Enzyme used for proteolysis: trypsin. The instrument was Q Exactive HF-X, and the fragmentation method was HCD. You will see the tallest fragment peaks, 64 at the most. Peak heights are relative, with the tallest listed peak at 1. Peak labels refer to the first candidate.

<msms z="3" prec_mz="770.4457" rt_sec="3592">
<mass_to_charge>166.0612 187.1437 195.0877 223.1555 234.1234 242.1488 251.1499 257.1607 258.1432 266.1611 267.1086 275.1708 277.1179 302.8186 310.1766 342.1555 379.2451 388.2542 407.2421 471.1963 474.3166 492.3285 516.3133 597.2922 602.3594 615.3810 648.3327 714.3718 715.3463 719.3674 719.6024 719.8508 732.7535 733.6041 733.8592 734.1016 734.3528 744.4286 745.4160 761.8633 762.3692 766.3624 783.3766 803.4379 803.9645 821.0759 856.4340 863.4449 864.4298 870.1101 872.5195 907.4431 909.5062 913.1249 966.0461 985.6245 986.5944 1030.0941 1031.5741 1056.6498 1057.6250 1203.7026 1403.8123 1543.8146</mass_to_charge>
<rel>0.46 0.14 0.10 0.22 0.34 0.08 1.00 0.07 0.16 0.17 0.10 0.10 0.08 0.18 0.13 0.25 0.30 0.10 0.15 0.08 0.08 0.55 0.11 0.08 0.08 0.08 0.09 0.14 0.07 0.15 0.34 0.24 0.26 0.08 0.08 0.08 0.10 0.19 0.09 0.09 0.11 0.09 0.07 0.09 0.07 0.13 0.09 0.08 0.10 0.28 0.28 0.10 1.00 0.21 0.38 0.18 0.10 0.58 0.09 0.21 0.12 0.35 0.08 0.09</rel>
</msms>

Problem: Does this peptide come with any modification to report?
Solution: Modifications to report: none.

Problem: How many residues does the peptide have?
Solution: Residue count: 20.

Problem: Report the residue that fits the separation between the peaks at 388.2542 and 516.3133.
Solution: The gap is 128.0591, which matches glutamine (Q), residue mass 128.0586.

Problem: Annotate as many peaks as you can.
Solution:
y2 +QK	275.1708
y3 +L	388.2542
y4 +Q	516.3133
y5 +V	615.3810
y6 +E	744.4286
y7 +K	872.5195
y9 +AL	1056.6498
y10 +F	1203.7026
y10++	602.3594
y12 +SI	1403.8123
y16++	909.5062
y17++ +L	966.0461
y18++ +K	1030.0941
y19+++ +H	732.7535
b2 +IH	251.1499
b3 +K	379.2451
b4 +L	492.3285
y2-H2O	257.1607
y2-NH3	258.1432
b4-H2O	474.3166
a2	223.1555
internal-QL	242.1488
internal-HK	266.1611

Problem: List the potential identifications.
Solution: IHKLPDTTSIFALKEVQLQK (0.99)